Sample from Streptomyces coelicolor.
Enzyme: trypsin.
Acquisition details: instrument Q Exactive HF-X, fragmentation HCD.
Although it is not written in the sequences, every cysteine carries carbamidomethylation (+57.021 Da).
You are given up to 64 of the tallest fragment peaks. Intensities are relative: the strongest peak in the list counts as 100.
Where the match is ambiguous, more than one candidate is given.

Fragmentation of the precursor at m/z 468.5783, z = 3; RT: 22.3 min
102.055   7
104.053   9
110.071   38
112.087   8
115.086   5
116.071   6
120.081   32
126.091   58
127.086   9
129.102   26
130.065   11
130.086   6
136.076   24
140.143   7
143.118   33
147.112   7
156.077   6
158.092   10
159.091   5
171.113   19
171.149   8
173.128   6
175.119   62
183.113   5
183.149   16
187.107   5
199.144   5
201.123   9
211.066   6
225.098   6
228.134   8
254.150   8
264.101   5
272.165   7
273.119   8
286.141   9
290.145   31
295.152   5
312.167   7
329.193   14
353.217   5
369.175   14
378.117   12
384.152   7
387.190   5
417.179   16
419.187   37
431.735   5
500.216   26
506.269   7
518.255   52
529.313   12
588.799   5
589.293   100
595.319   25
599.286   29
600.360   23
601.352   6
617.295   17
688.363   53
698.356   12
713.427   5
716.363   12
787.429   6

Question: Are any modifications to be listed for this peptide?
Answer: Yes, the peptide bears acetylation on K3.

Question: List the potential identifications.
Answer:
* MDK(+42.01)TVVVAVEDR (99%)

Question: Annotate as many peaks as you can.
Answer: [(589.293, "y5"), (175.119, "y1"), (126.091, "K(ac)-NH3 immonium"), (688.363, "y6"), (518.255, "y4"), (419.187, "y3"), (143.118, "K(ac) immonium"), (290.145, "y2"), (599.286, "b5-H2O"), (500.216, "b4-H2O"), (171.113, "internal-VA"), (617.295, "b5"), (417.179, "b3"), (369.175, "internal-DK(+42.01)T-H2O"), (698.356, "b6-H2O"), (716.363, "b6"), (158.092, "y1-NH3"), (286.141, "y5-H2O(2+)"), (201.123, "internal-TV"), (104.053, "M immonium"), (171.149, "internal-VV-CO"), (112.087, "R-NH3 immonium"), (273.119, "y2-NH3"), (102.055, "E immonium"), (787.429, "y7"), (173.128, "internal-TV-CO"), (295.152, "y5(2+)"), (199.144, "internal-VV"), (183.113, "internal-TV-H2O"), (387.190, "internal-DK(+42.01)T")]

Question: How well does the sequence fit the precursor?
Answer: The calculated m/z comes out at 468.5781, for an error of +0.3 ppm.